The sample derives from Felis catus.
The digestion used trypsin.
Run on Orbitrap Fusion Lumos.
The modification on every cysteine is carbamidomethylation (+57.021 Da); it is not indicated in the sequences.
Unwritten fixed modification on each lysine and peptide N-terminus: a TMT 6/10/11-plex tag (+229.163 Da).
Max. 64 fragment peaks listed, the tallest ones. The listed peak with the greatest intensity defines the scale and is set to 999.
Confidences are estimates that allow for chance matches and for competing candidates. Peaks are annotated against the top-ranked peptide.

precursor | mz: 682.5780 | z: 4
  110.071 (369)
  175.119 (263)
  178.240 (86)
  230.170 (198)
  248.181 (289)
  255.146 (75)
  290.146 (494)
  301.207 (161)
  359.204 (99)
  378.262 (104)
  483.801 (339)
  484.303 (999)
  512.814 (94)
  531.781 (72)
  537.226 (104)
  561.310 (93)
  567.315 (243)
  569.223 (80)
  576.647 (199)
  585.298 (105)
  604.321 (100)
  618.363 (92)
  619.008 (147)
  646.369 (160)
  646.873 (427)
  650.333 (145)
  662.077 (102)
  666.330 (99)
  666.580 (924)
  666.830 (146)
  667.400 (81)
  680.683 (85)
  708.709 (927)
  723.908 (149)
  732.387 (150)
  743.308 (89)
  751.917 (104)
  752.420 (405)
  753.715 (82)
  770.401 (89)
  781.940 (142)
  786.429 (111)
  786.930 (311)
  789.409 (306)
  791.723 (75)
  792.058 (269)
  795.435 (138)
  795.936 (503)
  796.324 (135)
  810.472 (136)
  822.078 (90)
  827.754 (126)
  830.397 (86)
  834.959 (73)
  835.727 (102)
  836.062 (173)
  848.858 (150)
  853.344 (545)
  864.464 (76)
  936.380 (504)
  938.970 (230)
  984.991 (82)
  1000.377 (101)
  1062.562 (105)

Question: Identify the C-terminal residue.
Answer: Arginine, R.

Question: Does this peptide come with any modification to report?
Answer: Yes, as follows: oxidation on M16.

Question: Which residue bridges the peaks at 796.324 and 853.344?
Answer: The difference is 57.020, which corresponds to glycine (G), residue mass 57.021.

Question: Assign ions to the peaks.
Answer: 175.12 -> y1, 290.15 -> y2, 796.32 -> y7, 853.34 -> y8, 1000.38 -> y9, 569.22 -> y10^2+, 301.21 -> b1, 378.26 -> b3^2+, 484.30 -> b5^2+, 512.81 -> b6^2+, 618.36 -> b9^2+, 646.87 -> b10^2+, 723.91 -> b12^2+, 752.42 -> b13^2+, 795.94 -> b14^2+, 864.46 -> b15^2+, 576.65 -> b15^3+, 936.38 -> y9-CH4SO, 537.23 -> y10-CH4SO^2+, 786.93 -> b14-H2O^2+, 666.58 -> prec-CH4SO^4+, 667.40 -> int(PKPD), 110.07 -> imm H, 230.17 -> tag ion, 666.83 -> prec-CH4SO^4+ isotope

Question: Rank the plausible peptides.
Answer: APKPDGPGGGPGGSHM[Oxidation]GGNYGDDR
Assignment confidence: 99%

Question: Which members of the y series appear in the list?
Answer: y1, y2, y7, y8, y9 and y10.